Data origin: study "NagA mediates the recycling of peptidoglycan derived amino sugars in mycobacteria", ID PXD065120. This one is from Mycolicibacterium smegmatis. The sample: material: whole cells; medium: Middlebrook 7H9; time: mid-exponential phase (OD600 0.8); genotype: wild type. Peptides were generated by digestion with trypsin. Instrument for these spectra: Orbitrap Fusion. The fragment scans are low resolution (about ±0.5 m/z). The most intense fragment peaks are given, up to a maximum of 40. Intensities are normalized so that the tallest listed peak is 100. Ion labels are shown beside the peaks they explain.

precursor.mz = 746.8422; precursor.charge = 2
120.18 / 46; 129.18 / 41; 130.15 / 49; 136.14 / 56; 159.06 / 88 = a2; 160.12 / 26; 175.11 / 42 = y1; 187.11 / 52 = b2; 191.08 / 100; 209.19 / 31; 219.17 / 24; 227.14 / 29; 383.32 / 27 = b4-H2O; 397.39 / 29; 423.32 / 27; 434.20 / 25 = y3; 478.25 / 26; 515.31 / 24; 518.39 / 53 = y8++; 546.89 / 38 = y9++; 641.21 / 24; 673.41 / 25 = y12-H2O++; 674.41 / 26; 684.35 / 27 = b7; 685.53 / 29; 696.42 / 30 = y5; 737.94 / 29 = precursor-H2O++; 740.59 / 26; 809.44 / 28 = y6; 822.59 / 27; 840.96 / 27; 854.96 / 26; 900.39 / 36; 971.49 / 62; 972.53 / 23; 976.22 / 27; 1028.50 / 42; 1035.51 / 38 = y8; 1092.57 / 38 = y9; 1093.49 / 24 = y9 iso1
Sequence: EGITGPELM[Oxidation]DQMR
Confidence: fairly high, 95%
Other contenders: EGITGPELMDQM[Oxidation]R, very low, 5%
Too few site-determining ions to place the modification firmly.
PTMs: oxidation on M9
Elemental formula: C60H101N17O23S2
Calculated monoisotopic mass: 1491.6698 Da
Matched intensity: 39%
Backbone bonds with an ion: 7 of 12
Source protein: Thioredoxin reductase (trxB, I7FW12)
Organism: Mycolicibacterium smegmatis
Neutral mass: 1491.670 Da
Residues whose order the peaks leave open: E1-G2, I3-T4, P6-E7, M9-D10, Q11-M12